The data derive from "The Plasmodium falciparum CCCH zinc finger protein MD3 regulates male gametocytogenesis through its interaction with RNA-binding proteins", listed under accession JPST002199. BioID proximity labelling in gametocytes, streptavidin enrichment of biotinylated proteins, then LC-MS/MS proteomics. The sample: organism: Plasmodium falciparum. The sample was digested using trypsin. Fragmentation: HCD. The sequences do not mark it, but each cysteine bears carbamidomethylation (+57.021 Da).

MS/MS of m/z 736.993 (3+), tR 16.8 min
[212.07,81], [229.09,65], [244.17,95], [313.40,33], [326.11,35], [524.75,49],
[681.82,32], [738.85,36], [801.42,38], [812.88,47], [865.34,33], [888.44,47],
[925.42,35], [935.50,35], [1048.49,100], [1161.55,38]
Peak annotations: 1048.49 = y9 | 244.17 = y2 | 212.07 = b2-NH3 | 229.09 = b2 | 524.75 = y9++ | 888.44 = y8 | 801.42 = y7 | 1161.55 = y10 | 738.85 = y13++ | 925.42 = y16-NH3++ | 326.11 = b3-NH3 | 681.82 = y12++
Possible peptides:
  NNNQDFNSNICSSNKNNPK	90%
PTMs: only the fixed ones; Backbone bonds with an ion: 8 of 18; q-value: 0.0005; Measured neutral mass: 2207.957 Da